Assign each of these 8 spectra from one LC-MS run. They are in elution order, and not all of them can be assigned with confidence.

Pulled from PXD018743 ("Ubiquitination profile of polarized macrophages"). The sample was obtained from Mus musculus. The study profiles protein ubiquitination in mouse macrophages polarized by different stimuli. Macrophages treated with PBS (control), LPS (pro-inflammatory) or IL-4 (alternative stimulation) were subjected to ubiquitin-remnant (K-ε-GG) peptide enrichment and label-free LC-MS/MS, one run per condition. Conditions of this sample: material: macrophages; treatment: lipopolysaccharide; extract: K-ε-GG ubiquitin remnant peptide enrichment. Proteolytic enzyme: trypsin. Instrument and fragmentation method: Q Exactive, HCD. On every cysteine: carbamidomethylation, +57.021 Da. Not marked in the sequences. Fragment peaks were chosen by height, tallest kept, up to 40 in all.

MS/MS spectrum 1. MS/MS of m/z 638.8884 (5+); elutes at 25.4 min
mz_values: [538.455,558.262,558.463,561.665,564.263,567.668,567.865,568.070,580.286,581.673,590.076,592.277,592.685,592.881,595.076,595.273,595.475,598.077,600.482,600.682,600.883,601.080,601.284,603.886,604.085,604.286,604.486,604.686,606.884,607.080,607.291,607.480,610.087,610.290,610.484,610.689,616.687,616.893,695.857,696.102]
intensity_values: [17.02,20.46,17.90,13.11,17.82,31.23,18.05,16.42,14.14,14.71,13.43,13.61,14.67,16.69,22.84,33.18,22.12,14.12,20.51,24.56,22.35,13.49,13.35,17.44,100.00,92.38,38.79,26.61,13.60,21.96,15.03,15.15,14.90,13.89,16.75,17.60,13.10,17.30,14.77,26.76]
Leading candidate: unknown
Observed mass: 3189.406 Da

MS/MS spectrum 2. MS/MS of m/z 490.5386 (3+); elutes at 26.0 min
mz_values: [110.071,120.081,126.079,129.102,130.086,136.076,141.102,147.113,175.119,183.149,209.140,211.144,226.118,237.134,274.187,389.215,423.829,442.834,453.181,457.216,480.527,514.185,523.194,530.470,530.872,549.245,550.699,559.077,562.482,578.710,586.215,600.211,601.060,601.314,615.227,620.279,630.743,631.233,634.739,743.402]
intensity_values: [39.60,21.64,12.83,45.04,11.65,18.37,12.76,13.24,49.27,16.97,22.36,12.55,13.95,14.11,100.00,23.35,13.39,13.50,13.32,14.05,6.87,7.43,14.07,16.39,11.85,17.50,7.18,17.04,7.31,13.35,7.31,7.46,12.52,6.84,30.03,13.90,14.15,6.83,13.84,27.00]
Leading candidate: unknown
Observed mass: 1468.594 Da

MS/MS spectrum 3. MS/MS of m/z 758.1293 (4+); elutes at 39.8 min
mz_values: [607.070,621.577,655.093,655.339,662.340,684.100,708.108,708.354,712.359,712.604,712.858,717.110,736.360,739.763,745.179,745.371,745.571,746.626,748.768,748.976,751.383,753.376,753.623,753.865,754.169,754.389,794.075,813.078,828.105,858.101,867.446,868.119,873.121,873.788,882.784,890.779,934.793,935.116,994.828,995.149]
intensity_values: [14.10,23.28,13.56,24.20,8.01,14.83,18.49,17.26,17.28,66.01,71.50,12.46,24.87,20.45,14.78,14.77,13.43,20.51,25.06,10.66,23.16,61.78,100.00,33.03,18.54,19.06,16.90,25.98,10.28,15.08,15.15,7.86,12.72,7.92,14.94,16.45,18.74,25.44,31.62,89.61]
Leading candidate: none found
Observed mass: 3028.488 Da

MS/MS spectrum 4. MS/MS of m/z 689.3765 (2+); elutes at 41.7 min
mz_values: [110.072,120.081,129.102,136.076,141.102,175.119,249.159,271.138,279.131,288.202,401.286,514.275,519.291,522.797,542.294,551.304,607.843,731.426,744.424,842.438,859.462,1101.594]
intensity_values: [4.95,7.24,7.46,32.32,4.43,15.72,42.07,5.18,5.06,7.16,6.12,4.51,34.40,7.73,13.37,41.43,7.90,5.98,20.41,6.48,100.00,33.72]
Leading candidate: IYK(+114.04)VKDLDNR
Match probability: 0.55
Alternatives: -
Observed mass: 1376.738 Da
Identified fragments: 136.08 = immonium Y | 175.12 = y1 | 249.16 = a2 | 519.29 = b3 | 542.29 = y8-H2O^2 | 551.30 = y8^2 | 842.44 = y7-NH3 | 859.46 = y7 | 1101.59 = y8

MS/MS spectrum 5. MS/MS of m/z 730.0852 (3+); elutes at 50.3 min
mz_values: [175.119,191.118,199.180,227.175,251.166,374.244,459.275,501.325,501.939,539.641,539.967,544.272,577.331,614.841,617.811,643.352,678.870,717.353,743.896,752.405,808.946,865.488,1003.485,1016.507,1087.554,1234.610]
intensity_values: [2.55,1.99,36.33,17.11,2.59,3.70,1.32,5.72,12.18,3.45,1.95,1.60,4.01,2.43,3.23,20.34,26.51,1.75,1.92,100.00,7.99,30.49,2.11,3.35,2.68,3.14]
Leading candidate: no peptide assigned
Observed mass: 2187.234 Da

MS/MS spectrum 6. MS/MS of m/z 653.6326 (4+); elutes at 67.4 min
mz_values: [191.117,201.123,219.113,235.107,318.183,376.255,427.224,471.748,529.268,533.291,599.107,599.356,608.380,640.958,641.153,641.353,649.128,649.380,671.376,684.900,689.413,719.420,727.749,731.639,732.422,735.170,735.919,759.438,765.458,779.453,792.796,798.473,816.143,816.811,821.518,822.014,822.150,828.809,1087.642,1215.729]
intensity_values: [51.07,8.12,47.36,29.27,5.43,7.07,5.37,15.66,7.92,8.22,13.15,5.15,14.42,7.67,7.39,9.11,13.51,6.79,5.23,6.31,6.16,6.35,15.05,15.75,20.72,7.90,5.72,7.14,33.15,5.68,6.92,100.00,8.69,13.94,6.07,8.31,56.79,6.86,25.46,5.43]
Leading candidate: no peptide assigned
Observed mass: 2610.501 Da

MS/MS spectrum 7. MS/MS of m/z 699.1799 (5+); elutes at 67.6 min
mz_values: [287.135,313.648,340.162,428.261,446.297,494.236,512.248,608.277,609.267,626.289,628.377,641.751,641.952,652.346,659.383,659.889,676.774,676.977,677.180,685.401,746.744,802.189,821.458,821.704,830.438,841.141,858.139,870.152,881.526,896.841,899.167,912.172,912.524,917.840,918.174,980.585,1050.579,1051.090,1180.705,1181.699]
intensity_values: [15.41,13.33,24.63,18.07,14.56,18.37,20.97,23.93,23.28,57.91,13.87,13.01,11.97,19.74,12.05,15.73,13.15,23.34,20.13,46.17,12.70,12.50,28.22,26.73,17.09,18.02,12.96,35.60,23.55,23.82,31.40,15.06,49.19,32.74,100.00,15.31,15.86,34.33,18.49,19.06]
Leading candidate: unassigned
Observed mass: 3490.863 Da

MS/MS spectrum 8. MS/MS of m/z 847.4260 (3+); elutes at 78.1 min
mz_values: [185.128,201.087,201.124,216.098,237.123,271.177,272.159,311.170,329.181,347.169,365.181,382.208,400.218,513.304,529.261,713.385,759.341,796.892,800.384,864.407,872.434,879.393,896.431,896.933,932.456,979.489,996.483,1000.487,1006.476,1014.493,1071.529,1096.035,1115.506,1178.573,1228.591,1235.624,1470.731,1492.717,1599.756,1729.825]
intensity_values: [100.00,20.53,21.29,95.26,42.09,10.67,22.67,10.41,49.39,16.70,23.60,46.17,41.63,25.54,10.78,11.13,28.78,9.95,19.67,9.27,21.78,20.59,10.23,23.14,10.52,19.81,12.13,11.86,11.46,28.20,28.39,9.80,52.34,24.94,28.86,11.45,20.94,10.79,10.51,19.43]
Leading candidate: EAAKIHNHM(+15.99)PEM(+15.99)QK(+114.04)FSARIR
Match probability: 0.55
Alternatives: -
Observed mass: 2539.256 Da
Identified fragments: 201.09 = b2 | 271.18 = y2-NH3 | 382.21 = b4-H2O | 400.22 = b4 | 513.30 = b5 | 896.43 = b14^2 | 1014.49 = y15^2